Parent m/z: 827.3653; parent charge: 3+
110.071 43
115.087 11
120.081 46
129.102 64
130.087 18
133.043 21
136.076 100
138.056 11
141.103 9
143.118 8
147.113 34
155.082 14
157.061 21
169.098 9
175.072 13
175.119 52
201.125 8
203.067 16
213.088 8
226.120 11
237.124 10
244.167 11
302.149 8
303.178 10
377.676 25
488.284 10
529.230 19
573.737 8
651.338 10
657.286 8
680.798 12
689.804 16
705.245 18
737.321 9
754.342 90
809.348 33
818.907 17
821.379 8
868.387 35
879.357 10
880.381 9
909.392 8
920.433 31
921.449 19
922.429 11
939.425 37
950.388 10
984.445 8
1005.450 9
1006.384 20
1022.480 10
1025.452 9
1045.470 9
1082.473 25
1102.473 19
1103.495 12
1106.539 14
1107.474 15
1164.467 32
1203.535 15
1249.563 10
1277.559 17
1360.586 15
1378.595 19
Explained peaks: y1 (175.119), y4 (529.230), y5 (657.286), y6 (754.342), y6^2 (377.676), y7 (868.387), y8 (939.425), y9 (1102.473), y10 (1203.535), b9 (1107.474), b10 (1164.467), b11 (1277.559), b12 (1378.595), b12^2 (689.804), y6-NH3 (737.321), b10-H2O^2 (573.737), b12-H2O (1360.586), b12-H2O^2 (680.798), a1 (133.043), a11 (1249.563), parent-H2O^3 (821.379), int PG (155.082), int PQ (226.120), int PGF (302.149), immonium H (110.071), immonium F (120.081), immonium Y (136.076)
Proposed sequence: C[+57.0215]DLC[+57.0215]KPGFT[+27.9949]GLTYANPQGC[+57.0215]HR
Certainty: 40%
Alternatives: [+27.9949]-C[+57.0215]DLC[+57.0215]KPGFTGLTYANPQGC[+57.0215]HR 20%
The doubt is over which residue is modified.

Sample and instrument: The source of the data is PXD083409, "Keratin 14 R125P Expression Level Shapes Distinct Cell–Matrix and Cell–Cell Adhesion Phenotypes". The sample analysed here came from Homo sapiens. The study asks how the expression level of the dominant keratin 14 R125P mutation, which causes epidermolysis bullosa simplex, reshapes the adhesome and matrisome. Integrin adhesion complexes were isolated from isogenic human keratinocyte lines expressing defined ratios of wild-type and mutant K14 and quantified by label-free spectral-count proteomics. Experimental condition: material: integrin adhesion complexes from keratinocytes; time: 72 h culture; extract: DTBP-crosslinked integrin adhesion complex isolation, in-gel trypsin digestion. The digest was prepared with trypsin. Analysis was carried out on Q Exactive HF.